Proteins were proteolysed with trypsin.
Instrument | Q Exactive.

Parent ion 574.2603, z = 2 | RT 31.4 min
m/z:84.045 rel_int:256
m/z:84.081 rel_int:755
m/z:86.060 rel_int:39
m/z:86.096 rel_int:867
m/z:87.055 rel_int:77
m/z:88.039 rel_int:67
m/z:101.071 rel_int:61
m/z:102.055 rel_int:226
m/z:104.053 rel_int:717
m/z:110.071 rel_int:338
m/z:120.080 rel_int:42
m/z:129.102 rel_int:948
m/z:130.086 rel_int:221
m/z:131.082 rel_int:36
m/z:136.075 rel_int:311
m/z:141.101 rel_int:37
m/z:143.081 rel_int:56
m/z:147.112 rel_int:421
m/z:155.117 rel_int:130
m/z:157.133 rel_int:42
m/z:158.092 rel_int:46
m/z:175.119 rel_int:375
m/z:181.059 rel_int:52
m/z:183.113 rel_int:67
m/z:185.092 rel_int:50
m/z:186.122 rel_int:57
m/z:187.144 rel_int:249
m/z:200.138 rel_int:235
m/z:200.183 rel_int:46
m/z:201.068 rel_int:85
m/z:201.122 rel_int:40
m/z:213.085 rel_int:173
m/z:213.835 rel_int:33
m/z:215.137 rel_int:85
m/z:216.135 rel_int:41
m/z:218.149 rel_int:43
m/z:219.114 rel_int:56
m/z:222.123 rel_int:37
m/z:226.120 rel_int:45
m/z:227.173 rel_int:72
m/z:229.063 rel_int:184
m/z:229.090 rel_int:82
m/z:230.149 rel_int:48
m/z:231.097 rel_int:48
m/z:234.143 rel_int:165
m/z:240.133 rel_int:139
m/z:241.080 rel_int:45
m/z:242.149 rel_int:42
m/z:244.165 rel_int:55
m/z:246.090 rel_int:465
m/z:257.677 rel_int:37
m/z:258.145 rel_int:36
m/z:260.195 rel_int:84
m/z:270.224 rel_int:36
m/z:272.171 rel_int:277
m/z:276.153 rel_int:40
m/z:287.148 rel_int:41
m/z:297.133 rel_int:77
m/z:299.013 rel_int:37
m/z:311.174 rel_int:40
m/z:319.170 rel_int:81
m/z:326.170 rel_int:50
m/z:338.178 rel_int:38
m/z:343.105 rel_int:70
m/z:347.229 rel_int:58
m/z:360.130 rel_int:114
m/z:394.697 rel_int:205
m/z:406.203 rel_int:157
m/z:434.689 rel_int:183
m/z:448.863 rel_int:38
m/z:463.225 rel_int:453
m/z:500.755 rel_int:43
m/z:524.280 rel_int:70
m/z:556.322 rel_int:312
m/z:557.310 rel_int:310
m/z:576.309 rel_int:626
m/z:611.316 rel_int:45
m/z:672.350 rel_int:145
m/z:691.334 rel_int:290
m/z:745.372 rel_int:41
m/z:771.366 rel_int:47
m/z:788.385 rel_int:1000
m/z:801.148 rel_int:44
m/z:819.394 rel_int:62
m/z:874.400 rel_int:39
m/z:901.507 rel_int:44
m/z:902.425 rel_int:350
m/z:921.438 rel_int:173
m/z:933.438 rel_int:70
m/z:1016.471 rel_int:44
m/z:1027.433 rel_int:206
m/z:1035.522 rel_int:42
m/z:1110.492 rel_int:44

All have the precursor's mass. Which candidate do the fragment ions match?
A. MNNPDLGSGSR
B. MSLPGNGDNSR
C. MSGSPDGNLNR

A, that is, MNNPDLGSGSR. b and y ion matches: 12 for A, 2 for B and 2 for C.

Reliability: 0.99
Assignments:
Imm-L/I: 86.096
Imm-N: 87.055
Imm-D: 88.039
Imm-M: 104.053
y1-NH3: 158.092
y1: 175.119
int PD-CO: 185.092
int PD: 213.085
b2-NH3: 229.063
int NN: 229.090
int LGS-H2O: 240.133
b2: 246.090
int LGS: 258.145
y3: 319.170
int PDL: 326.170
b3-NH3: 343.105
b3: 360.130
y8^2+: 394.697
y4: 406.203
y5: 463.225
y6: 576.309
y7: 691.334
y8-NH3: 771.366
y8: 788.385
y9: 902.425
y10: 1016.471